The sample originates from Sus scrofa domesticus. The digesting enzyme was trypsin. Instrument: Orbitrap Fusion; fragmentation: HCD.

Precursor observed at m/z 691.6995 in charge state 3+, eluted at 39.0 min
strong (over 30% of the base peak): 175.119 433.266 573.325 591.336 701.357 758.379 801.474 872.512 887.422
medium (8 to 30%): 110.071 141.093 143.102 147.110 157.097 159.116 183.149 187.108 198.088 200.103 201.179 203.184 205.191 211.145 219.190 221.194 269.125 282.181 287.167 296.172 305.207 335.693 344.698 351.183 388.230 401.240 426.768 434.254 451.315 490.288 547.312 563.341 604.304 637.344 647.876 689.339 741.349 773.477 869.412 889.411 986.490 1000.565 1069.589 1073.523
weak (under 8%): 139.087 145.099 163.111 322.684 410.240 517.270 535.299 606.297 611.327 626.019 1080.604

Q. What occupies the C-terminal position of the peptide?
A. R (arginine).

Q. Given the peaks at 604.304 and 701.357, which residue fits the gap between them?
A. A residue mass of 97.053, that of proline (P), matches the observed gap of 97.053.

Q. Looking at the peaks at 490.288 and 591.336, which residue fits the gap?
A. For a gap of 101.048, the match is threonine (T), with residue mass 101.048.

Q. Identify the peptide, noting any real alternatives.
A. (+304.21)-QGTPLAQSVEGPSENVR
Assignment confidence: very strong
Could also be: none in contention

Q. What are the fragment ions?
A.
- 175.12: y1+
- 388.23: y3+
- 517.27: y4+
- 604.30: y5+
- 701.36: y6+
- 351.18: y6++
- 758.38: y7+
- 887.42: y8+
- 986.49: y9+
- 1073.52: y10+
- 433.27: b1+
- 490.29: b2+
- 591.34: b3+
- 801.47: b5+
- 872.51: b6+
- 1000.57: b7+
- 741.35: y7-NH3+
- 869.41: y8-H2O+
- 573.33: b3-H2O+
- 1069.59: b8-H2O+
- 563.34: a3+
- 773.48: a5+
- 183.15: int PL-CO
- 187.11: int SV
- 200.10: int AQ
- 211.15: int PL
- 282.18: int PLA
- 410.24: int PLAQ

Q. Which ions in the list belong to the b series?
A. b1, b2, b3, b5, b6 and b7.

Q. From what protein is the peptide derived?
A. Cytochrome b-c1 complex subunit 1, mitochondrial (UQCRC1, A0A4X1T0P2), residues 201 to 217.

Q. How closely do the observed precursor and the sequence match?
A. A theoretical m/z of 691.7008 puts the error at -1.8 ppm.

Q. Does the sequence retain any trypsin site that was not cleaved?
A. Count: 0.